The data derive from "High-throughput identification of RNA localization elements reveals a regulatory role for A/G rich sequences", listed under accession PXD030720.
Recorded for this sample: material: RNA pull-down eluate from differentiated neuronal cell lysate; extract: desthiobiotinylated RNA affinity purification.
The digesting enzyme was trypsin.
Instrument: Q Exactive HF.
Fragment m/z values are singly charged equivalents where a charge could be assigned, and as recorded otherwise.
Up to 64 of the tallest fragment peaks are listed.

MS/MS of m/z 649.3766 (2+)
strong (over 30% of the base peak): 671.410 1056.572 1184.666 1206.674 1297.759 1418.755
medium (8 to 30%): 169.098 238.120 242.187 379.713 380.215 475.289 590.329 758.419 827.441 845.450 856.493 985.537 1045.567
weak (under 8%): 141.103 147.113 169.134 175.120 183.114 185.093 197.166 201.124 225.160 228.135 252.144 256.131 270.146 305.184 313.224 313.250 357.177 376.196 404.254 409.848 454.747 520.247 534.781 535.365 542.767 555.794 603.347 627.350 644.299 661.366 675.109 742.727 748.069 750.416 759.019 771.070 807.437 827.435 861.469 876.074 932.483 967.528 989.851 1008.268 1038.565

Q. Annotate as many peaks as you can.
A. 147.113 = y1 | 475.289 = y5 | 671.410 = y7 | 856.493 = y9 | 985.537 = y10 | 1056.572 = y11 | 1184.666 = y12 | 242.187 = b2 | 313.224 = b3 | 627.350 = b6 | 967.528 = b10 | 1038.565 = b11 | 225.160 = b2-17 | 1297.759 = precursor

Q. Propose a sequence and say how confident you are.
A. LKAEGQPVGSALK
How sure: 99%

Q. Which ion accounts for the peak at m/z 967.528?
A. The peak at m/z 967.528 comes from b10, that is, the first 10 residues (LKAEGQPVGS), charge 1+.

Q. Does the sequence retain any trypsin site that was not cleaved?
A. Cleavage was missed after K2, for a total of 1.